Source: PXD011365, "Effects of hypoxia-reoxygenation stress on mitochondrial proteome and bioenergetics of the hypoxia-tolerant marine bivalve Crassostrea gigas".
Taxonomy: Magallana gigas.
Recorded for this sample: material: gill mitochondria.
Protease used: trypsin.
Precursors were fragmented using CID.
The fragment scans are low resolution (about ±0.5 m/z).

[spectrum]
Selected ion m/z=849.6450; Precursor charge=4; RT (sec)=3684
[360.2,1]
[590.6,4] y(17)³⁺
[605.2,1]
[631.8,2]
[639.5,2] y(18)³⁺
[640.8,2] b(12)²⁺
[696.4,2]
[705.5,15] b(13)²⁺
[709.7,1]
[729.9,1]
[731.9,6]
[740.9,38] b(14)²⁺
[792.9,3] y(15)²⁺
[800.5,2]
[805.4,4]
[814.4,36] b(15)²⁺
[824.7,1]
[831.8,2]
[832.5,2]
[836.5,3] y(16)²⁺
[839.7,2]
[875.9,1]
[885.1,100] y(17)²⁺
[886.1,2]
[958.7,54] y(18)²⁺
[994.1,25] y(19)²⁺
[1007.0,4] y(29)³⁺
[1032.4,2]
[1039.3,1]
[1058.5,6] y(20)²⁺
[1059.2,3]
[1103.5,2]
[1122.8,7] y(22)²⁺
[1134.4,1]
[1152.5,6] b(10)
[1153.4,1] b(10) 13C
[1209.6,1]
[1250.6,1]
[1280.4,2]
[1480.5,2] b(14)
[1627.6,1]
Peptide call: YTLPSM[+15.9949]SQDIGAEAFPSGDYEVTGTVTDKDGK
Conf.: highly likely
Competing matches: none close
Chemical formula: C146H223N35O56S | Monoisotopic mass: 3394.5399 Da | Mass error: +3.2 ppm | Explained intensity: 88% | Bond coverage: 8 of 31 | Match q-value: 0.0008 | Order not fixed by the main ion series: Y1-L3, P4-I10, G11-A12, G18-K32